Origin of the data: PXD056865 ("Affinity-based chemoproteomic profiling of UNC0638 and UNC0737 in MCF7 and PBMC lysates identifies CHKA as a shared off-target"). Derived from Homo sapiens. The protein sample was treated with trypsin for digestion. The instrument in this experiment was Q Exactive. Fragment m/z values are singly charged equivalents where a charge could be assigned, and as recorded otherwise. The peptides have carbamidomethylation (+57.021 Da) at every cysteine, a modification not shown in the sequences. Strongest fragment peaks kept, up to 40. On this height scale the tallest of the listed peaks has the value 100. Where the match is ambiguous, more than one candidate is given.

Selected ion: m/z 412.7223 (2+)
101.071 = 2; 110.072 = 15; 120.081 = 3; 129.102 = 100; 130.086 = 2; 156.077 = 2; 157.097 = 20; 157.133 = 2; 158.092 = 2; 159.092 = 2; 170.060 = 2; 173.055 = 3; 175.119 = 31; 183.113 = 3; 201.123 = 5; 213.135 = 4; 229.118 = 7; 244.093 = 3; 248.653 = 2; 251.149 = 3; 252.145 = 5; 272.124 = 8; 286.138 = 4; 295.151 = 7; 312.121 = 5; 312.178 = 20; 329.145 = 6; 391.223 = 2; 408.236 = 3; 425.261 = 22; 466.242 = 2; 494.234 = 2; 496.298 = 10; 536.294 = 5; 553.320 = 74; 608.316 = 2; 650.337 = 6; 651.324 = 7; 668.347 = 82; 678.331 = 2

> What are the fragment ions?
y1	175.119
y2	312.178
y3	425.261
y4	496.298
y4^2	248.653
y5	553.320
y6	668.347
b1	157.097
b2	272.124
b3	329.145
y1-17	158.092
y2-17	295.151
y3-17	408.236
y5-17	536.294
y6-17	651.324
a1	129.102
DG internal	173.055
DGA internal	244.093
LH internal	251.149
imm. H	110.072

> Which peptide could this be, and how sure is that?
1) (+43.01)-IDGALHR | 85%

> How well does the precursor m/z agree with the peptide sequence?
The theoretical value, m/z 412.7223, yields a relative error of 0.0 ppm.

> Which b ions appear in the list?
b1, b2 and b3.